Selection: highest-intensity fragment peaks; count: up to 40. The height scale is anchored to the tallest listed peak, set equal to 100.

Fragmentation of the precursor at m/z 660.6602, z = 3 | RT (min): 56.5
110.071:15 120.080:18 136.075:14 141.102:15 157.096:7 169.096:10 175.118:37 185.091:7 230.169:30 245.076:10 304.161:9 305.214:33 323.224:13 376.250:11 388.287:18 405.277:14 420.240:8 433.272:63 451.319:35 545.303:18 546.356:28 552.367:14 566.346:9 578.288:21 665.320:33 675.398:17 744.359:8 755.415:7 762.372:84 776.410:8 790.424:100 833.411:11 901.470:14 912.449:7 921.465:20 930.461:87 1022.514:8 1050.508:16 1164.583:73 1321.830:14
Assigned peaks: 175.12 = y1 +R, 578.29 = y6, 665.32 = y7 +S, 762.37 = y8 +P, 833.41 = y9 +A, 930.46 = y10 +P, 433.27 = b1 +[TMTpro]-Q, 546.36 = b2 +I, 675.40 = b3 +E, 790.42 = b4 +D, 921.47 = b5 +M, 1050.51 = b6 +E, 744.36 = y8-H2O, 912.45 = y10-H2O, 405.28 = a1, 1022.51 = a6, 141.10 = int(PA-CO), 157.10 = int(PS-CO), 169.10 = int(PA), 185.09 = int(PS), 245.08 = int(ED), 305.21 = tag ion
First choice: [TMTpro]-QIEDMEPAPSSSSAAR 99%
Chemical formula: C75[13C]7H135N21[15N]2O31S
Residues the ladder does not order: S11-A15

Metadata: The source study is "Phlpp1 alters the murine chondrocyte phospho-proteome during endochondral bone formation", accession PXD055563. Organism: Mus musculus. Experimental condition: material: chondrocytes; extract: total protein (unenriched); fraction: 11. The proteins were cleaved with trypsin. Recorded on Orbitrap Fusion Lumos.